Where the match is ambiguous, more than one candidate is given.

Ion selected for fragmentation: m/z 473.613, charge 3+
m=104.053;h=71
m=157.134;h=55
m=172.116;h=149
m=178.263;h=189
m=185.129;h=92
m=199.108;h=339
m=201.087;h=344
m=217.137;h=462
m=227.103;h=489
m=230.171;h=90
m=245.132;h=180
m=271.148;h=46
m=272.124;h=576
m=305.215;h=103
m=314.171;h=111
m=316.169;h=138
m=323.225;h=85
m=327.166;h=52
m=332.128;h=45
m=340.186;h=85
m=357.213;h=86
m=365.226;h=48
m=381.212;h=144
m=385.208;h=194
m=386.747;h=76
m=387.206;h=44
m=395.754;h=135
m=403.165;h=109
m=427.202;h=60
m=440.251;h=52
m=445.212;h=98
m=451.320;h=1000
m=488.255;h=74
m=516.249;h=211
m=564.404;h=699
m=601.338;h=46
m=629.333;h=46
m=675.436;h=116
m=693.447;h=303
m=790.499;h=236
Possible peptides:
* MIAEAIPELK[+304.2071]	99%
Backbone bonds with an ion: 8 of 9
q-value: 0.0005
Organism: Mus musculus
Precursor neutral mass: 1417.817 Da
Residues the ladder does not order: M1-I2
Ions assigned: immonium M at 104.053, IA-CO internal at 157.134, IA internal at 185.129, PE-CO internal at 199.108, AE internal at 201.087, a2 at 217.137, PE internal at 227.103, b2 at 245.132, AEA internal at 272.124, whole tag at 305.215, IAE internal at 314.171, b3 at 316.169, IPE internal at 340.186, IAEA internal at 385.208, y4-H2O 2+ at 386.747, y4 2+ at 395.754, b4-H2O at 427.202, b4 at 445.212, y1 at 451.320, a5 at 488.255, b5 at 516.249, y2 at 564.404, a6 at 601.338, b6 at 629.333, y3-H2O at 675.436, y3 at 693.447, y4 at 790.499

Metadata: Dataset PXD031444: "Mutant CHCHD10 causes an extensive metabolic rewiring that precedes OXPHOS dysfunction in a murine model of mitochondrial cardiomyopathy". Sample source (organism): Mus musculus. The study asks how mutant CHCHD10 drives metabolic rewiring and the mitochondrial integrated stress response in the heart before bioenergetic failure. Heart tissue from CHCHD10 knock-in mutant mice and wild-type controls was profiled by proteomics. Conditions of this sample: material: heart. Proteolysis: trypsin. Setup: Orbitrap Fusion Lumos, HCD.